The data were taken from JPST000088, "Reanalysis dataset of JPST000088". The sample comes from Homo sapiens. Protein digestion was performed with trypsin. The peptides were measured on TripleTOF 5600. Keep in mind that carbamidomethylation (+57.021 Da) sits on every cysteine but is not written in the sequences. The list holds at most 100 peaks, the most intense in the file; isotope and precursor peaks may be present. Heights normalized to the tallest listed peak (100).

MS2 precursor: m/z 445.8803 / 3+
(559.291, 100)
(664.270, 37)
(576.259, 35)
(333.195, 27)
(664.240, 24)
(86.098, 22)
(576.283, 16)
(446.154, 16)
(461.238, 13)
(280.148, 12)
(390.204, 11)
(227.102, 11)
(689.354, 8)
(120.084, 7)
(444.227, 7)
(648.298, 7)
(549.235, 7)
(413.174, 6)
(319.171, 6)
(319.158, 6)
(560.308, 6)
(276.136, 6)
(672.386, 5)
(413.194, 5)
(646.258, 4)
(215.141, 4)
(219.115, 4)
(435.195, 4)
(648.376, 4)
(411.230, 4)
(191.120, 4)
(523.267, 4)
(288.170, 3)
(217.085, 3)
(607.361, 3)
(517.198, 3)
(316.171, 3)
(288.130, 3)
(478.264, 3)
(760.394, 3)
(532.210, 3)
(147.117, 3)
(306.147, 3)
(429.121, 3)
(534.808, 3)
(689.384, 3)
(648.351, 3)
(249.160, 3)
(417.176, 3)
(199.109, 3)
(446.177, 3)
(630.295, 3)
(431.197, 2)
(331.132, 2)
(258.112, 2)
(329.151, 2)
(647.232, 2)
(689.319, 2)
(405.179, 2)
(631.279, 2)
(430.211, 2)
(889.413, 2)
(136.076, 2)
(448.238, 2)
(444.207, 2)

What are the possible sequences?
FASENDLPEWK
Estimated confidence: 99%

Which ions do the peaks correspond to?
147.12 (y_1+); 333.20 (y_2+); 559.29 (y_4+); 280.15 (y_4++); 672.39 (y_5+); 219.12 (b_2+); 306.15 (b_3+); 435.20 (b_4+); 549.24 (b_5+); 664.27 (b_6+); 316.17 (y_2-NH3+); 444.23 (y_3-H2O+); 417.18 (b_4-H2O+); 532.21 (b_5-NH3+); 646.26 (b_6-H2O+); 647.23 (b_6-NH3+); 191.12 (a_2+); 217.09 (internal SE); 446.15 (internal SEND); 86.10 (imm L/I); 120.08 (imm F)

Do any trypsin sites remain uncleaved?
The peptide contains none.

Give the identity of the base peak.
m/z 559.291 is labelled y_4+, which refers to the last 4 residues (PEWK), charge 1+.

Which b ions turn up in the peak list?
b2, b3, b4, b5 and b6.